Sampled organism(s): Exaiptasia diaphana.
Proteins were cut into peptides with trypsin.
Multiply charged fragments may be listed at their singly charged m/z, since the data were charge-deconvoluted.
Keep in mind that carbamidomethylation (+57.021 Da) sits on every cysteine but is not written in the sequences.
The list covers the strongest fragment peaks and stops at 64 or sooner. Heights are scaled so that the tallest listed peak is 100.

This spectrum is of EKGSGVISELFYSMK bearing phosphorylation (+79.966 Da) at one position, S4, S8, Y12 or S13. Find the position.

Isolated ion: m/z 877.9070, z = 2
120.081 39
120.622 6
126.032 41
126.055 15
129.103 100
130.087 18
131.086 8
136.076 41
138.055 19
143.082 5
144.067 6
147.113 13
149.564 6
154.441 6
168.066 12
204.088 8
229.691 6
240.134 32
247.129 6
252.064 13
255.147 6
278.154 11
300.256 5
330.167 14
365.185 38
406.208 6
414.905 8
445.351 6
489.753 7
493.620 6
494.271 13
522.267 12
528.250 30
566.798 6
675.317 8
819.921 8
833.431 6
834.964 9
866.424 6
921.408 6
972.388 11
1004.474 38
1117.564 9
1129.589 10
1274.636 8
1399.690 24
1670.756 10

The site is S4, and the peptide is written EKGS[Phospho]GVISELFYSMK. Looking at y8 at 1004.474 and y9 at 1117.564, the match is with S4, not with S8. When tested against y4 at 528.250, y8 at 1004.474 and y9 at 1117.564, the placement at S4 holds and the placement at Y12 does not. The fragment evidence, y3 at 365.185, y4 at 528.250 and y8 at 1004.474, agrees with S4 but not with S13.

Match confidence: 0.99
Interpreted peaks: 120.08 is immonium F, 129.10 is y1-H2O, 130.09 is y1-NH3, 136.08 is immonium Y, 147.11 is y1, 240.13 is b2-H2O, 278.15 is y2, 330.17 is internal ISE, 365.19 is y3, 528.25 is y4, 675.32 is y5, 1004.47 is y8, 1117.56 is y9, 1129.59 is b11-H3PO4, 1399.69 is y13-H3PO4